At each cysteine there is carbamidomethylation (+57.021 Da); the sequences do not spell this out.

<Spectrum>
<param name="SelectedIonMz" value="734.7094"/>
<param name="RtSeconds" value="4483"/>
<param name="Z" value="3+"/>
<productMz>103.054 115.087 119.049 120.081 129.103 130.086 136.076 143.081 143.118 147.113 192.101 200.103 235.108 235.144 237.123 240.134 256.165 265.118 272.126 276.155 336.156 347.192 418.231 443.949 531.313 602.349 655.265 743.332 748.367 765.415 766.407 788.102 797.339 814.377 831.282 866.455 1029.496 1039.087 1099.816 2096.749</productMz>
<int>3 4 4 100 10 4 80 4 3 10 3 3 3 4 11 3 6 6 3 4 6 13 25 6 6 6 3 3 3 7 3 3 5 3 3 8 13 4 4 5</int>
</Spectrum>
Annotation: 147.113 y1, 276.155 y2, 347.192 y3, 418.231 y4, 531.313 y5, 602.349 y6, 765.415 y7, 866.455 y8, 143.081 b2, 200.103 b3, 743.332 b8, 129.103 y1-H2O, 130.086 y1-NH3, 797.339 b9-NH3, 115.087 a2, 235.108 internal-YA, 237.123 internal-YT-CO, 256.165 internal-ALA, 265.118 internal-YT, 336.156 internal-TYA, 120.081 imm F, 136.076 imm Y
Candidates: {"AAGLNNSDALFVYTYALAAEK": "99%"}
Modifications: none
Formula: C100H152N24O32
Monoisotopic mass: 2201.1004 Da
Precursor mass error: +2.7 ppm
Share of listed intensity explained: 82%
Cleavages seen: 11 of 20
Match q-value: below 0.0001
Order taken from the database: L4-D8, A9-Y13

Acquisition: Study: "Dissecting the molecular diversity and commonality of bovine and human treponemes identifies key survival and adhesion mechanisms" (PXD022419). Conditions of this sample: material: cell pellet. Protease used: trypsin. Acquisition instrument: Q Exactive.